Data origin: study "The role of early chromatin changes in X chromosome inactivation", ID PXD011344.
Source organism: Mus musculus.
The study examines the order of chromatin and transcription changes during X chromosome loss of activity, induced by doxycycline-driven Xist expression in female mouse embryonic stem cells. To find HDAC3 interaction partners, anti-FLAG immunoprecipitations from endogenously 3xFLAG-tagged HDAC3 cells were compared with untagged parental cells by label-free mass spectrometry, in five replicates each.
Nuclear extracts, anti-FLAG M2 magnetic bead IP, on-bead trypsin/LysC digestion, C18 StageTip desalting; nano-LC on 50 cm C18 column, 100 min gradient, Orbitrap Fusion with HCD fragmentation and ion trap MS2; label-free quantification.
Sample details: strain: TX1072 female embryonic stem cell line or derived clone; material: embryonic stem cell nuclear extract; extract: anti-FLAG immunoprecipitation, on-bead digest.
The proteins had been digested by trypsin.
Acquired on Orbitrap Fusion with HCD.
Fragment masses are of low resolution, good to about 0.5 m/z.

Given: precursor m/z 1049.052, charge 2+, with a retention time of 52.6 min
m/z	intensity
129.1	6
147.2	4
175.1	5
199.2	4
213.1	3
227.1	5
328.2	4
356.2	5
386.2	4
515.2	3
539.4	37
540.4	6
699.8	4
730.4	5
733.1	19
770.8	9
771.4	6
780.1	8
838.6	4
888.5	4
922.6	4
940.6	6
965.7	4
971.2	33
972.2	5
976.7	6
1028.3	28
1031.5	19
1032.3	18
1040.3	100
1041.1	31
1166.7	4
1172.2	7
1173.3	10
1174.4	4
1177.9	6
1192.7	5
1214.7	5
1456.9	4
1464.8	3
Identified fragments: 175.1 -> y1; 539.4 -> y5; 1456.9 -> y13; 922.6 -> y17++; 971.2 -> y18++; 1166.7 -> b11-NH3; 770.8 -> b14-H2O++; 129.1 -> a1; 1040.3 -> precursor-H2O++; 540.4 -> y5 isotope
Call: RPGSSRPASWTLFDLPGPR (90%)
Molecular formula: C94H145N29O26
Calculated mass: 2096.0916 Da
Explained intensity: 47%
Bonds covered: 5 of 18
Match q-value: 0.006
Protein's organism: Mus musculus
Observed mass: 2096.089 Da